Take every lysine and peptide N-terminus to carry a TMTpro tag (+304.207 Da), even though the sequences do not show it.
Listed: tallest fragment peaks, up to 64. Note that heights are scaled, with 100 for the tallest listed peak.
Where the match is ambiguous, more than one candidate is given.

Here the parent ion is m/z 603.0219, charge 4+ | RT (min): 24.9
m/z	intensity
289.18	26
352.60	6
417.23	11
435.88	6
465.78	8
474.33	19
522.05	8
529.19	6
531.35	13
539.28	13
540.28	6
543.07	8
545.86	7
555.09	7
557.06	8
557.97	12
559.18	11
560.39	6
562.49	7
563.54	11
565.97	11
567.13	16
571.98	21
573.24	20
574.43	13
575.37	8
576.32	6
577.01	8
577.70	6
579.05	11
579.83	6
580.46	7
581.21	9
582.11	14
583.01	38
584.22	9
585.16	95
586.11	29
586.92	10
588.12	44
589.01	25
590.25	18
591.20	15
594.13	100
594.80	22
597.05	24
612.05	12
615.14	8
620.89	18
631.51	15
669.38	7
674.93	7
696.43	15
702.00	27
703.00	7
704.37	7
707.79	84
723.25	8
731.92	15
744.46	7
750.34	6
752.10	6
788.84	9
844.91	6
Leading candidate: YNNHNNSGGGAGGNSHYDNR - confident, 99%
Modifications: only the fixed ones; Formula: C91[13C]7H142N34[15N]2O36; Theoretical neutral mass: 2408.0563 Da; Precursor error: +0.9 ppm; Share of listed intensity explained: 23%; Bond coverage: 9 of 19; From protein: Ciz1 zinc finger protein, isoform A (Ciz1, Q9VT61)
Fragment annotation:
707.79,b18^3+
289.18,y2
474.33,b5^2+
567.13,y4
631.51,y13^2+
731.92,y15^2+
582.11,b2
531.35,b6^2+
417.23,b4^2+
788.84,y16^2+
674.93,y14^2+
704.37,y5
545.86,y10^2+

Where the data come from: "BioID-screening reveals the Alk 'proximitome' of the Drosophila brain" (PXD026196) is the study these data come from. This sample is of Drosophila melanogaster origin. The sample: material: larval brain; extract: streptavidin pull-down of biotinylated proteins. Digestion: trypsin. Mass spectrometer: Orbitrap Fusion Lumos. Fragmentation method: CID. The fragment scans are low resolution (about ±0.5 m/z).